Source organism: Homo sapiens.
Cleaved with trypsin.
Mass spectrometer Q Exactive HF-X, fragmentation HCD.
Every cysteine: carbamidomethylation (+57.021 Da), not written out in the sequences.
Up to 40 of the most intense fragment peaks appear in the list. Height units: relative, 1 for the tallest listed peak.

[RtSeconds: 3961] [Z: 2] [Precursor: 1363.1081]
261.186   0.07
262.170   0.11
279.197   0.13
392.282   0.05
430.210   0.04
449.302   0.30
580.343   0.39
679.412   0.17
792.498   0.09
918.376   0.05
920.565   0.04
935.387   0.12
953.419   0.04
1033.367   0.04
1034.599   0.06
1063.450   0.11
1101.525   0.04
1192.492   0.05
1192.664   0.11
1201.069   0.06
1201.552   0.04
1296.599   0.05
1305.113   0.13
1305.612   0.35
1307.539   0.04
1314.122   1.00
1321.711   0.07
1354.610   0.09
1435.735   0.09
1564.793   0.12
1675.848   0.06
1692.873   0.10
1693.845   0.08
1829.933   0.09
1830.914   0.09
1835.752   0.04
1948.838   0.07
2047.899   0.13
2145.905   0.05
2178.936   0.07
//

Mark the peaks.
y2 +QK[Label:2H(4)] 279.197
y3 +I 392.282
y4 +G 449.302
y5 +M 580.343
y6 +V 679.412
y7 +L 792.498
y8 +Q 920.565
y9 +N 1034.599
y11 +GT 1192.664
y12 +E 1321.711
y14 +EN 1564.793
y15 +Q 1692.873
y16 +H 1829.933
y19(2+) +DEQ 1101.525
b8 1033.367
y2-H2O 261.186
y2-NH3 262.170
y15-NH3 1675.848
b8-H3PO4 935.387
b9-H3PO4 1063.450
b10-H3PO4 1192.492
b16-H3PO4 1835.752
b16-H3PO4(2+) 918.376
b17-H3PO4 1948.838
b18-H3PO4 2047.899
b19-H3PO4 2178.936
p-H3PO4(2+) 1314.122
p-NH3(2+) 1354.610
internal MGIQ 430.210

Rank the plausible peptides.
LNES[Phospho]DEQHQENEGTNQLVMGIQK[Label:2H(4)]
Confidence in the match: 99%

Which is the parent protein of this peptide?
Transcription initiation factor TFIID subunit 7 (TAF7, Q15545), residues 261 to 283.

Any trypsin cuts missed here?
None present.